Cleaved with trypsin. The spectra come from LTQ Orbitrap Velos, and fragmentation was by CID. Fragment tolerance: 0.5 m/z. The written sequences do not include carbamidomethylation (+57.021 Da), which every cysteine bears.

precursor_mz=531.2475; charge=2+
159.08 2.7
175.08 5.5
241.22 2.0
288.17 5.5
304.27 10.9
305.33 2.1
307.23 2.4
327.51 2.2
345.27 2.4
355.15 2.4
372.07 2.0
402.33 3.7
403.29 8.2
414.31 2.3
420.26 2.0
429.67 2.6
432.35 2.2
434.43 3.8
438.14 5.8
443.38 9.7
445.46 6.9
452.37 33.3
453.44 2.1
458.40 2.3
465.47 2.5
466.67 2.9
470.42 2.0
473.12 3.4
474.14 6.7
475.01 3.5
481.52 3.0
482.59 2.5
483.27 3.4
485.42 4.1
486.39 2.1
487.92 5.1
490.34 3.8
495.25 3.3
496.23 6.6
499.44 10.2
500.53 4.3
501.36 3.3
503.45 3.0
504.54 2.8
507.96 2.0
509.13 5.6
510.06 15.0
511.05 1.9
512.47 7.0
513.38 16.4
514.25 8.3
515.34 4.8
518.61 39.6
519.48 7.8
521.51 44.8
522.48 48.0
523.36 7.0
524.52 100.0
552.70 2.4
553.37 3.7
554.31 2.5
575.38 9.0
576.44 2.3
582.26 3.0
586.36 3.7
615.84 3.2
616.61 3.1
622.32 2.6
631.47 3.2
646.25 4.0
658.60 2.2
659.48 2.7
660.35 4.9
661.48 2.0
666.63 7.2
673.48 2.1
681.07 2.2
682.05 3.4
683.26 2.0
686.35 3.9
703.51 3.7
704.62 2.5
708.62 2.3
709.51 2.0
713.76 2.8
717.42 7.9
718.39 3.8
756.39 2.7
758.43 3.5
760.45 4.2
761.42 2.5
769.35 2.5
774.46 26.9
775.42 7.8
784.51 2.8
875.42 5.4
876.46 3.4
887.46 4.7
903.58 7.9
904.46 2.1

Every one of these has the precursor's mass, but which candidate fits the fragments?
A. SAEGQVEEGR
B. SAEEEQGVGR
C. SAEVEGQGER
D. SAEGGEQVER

D, which is SAEGGEQVER. Matches (b and y ions) = 12 for A, 8 for B, 10 for C and 16 for D.

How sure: secure, 99%
Interpreted peaks: 522.48 is p-H2O(2+) | 452.37 is y_8(2+) | 774.46 is y_7 | 513.38 is y_4-H2O | 304.27 is y_2 | 443.38 is y_8-H2O(2+) | 403.29 is y_3 | 717.42 is y_6 | 903.58 is y_8 | 775.42 is y_7 isotope | 288.17 is b_3 | 887.46 is b_9 | 718.39 is y_6 isotope | 402.33 is b_5 | 758.43 is b_8 | 159.08 is b_2 | 756.39 is y_7-H2O | 345.27 is b_4 | 904.46 is y_8 isotope